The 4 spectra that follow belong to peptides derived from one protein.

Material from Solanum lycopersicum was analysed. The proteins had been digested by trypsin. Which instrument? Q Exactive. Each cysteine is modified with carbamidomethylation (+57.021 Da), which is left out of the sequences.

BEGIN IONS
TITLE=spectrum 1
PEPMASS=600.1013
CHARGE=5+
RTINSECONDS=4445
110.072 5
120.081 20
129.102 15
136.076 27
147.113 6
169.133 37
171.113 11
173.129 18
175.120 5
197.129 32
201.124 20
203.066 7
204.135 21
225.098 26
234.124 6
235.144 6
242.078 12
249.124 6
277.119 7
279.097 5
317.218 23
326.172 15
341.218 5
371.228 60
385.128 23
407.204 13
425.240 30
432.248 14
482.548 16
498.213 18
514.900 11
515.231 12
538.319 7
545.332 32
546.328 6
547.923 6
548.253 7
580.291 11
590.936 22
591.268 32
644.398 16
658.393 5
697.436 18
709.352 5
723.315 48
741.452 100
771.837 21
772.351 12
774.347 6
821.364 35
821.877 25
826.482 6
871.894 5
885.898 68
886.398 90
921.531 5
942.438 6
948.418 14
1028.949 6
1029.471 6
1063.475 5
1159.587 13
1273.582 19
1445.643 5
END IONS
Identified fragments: 147.11 is y1 +K; 204.14 is y2 +G; 317.22 is y3 +L; 432.25 is y4 +D; 545.33 is y5 +I; 644.40 is y6 +V; 741.45 is y7 +P; 371.23 is y7 2+; 225.10 is b2 +SH; 385.13 is b3 +C; 498.21 is b4 +I; 1445.64 is b12; 723.32 is b12 2+; 482.55 is b12 3+; 771.84 is b13 2+ +P; 514.90 is b13 3+; 821.36 is b14 2+ +V; 547.92 is b14 3+; 885.90 is b15 2+ +E; 590.94 is b15 3+; 942.44 is b16 2+ +I; 129.10 is y1-H2O; 1063.48 is b19-NH3 2+; 169.13 is internal PV-CO; 171.11 is internal IG; 173.13 is internal SI-CO; 197.13 is internal PV; 201.12 is internal SI; 203.07 is internal SD; 326.17 is internal PVE; 425.24 is internal PVID; 110.07 is immonium H; 515.23 is b13 3+ 13C; 548.25 is b14 3+ 13C; 591.27 is b15 3+ 13C; 886.40 is b15 2+ 13C
ID: SHCIPEHERPSDPVEIGDSIPVIDLGK (0.99)

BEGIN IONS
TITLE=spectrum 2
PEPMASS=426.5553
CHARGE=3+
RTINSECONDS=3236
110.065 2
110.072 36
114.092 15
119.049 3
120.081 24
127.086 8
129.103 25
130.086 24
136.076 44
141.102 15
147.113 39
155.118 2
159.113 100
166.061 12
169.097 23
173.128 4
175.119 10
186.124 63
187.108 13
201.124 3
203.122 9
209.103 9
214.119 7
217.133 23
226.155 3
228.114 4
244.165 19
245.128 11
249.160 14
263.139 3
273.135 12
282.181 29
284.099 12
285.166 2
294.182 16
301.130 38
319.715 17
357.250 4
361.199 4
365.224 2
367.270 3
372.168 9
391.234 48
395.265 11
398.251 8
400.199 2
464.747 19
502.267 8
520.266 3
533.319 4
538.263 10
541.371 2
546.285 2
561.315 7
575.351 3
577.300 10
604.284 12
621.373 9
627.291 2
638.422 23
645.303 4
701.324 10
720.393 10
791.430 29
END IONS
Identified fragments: 147.11 is y1 +K; 294.18 is y2 +F; 391.23 is y3 +P; 720.39 is y6 +SLE; 791.43 is y7 +A; 464.75 is y8 2+ +H; 546.29 is y9 2+ +Y; 187.11 is b2 +SV; 645.30 is b6; 129.10 is y1-H2O; 130.09 is y1-NH3; 502.27 is y4-H2O; 169.10 is b2-H2O; 627.29 is b6-H2O; 159.11 is a2; 173.13 is internal SL-CO; 201.12 is internal SL; 209.10 is internal HA; 217.13 is internal PF-CO; 245.13 is internal PF; 263.14 is internal VY; 273.14 is internal YH-CO; 301.13 is internal YH; 372.17 is internal YHA; 400.20 is internal VYH; 110.07 is immonium H; 120.08 is immonium F; 136.08 is immonium Y
ID: SVYHASLEPFK (0.99)

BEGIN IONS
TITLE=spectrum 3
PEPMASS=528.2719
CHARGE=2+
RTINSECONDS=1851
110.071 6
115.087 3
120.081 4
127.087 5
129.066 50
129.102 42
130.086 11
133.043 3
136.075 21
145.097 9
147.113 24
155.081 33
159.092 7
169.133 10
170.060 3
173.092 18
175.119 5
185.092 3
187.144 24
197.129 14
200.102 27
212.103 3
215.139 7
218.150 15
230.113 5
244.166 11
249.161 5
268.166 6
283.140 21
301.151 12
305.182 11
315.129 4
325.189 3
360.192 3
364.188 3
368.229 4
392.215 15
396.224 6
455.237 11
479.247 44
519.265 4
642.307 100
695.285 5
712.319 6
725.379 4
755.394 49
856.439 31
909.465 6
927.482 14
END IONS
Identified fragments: 147.11 is y1 +K; 218.15 is y2 +A; 305.18 is y3 +S; 392.22 is y4 +S; 479.25 is y5 +S; 642.31 is y6 +Y; 755.39 is y7 +L; 856.44 is y8 +T; 927.48 is y9 +A; 129.07 is b2 +GA; 200.10 is b3 +A; 301.15 is b4 +T; 129.10 is y1-H2O; 130.09 is y1-NH3; 909.47 is y9-H2O; 455.24 is y9-H2O 2+; 283.14 is b4-H2O; 396.22 is b5-H2O; 519.27 is precursor-H2O 2+; 145.10 is internal AT-CO; 155.08 is internal AT-H2O; 173.09 is internal AT; 187.14 is internal TL-CO; 197.13 is internal TL-H2O; 215.14 is internal TL; 364.19 is internal LYS; 136.08 is immonium Y
ID: GAATLYSSSAK (0.99)

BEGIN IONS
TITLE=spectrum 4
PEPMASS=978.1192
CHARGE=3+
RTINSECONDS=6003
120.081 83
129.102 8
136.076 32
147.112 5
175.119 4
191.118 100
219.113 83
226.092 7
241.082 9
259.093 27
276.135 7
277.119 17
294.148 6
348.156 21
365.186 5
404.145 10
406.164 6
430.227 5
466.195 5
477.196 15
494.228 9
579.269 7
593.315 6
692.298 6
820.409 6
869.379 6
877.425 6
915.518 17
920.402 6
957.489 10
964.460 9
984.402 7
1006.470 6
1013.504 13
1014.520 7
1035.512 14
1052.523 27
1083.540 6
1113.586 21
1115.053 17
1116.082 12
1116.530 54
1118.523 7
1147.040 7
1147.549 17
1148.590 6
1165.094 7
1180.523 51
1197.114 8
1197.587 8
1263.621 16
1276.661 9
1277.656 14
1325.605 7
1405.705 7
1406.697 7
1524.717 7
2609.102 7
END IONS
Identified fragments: 147.11 is y1 +K; 294.15 is y2 +M(ox); 365.19 is y3 +A; 494.23 is y4 +E; 869.38 is y7 +LM(ox)D; 984.40 is y8 +D; 1180.52 is y10 +PV; 1147.04 is y20 2+; 219.11 is b2 +AF; 348.16 is b3 +E; 477.20 is b4 +E; 129.10 is y1-H2O; 277.12 is y2-NH3; 430.23 is y4-CH4SO; 920.40 is y8-CH4SO; 1116.53 is y10-CH4SO; 1115.05 is y20-CH4SO 2+; 191.12 is a2; 241.08 is internal EE-H2O; 259.09 is internal EE; 276.14 is internal FQ; 406.16 is internal FEE; 120.08 is immonium F; 136.08 is immonium Y; 1147.55 is y20 2+ 13C
ID: AFEEYGFFQIINHGVPVDLM(ox)DEAM(ox)K (0.99)

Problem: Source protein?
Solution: 2-oxoglutarate-dependent dioxygenase 2 (16DOX, Q40131).

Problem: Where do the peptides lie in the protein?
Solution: SHCIPEHERPSDPVEIGDSIPVIDLGK (18-44), AFEEYGFFQIINHGVPVDLMDEAMK (60-84), GAATLYSSSAK (111-121), SVYHASLEPFK (328-338).

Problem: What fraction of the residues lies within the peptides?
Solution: Coverage = 74/342 residues = 22%.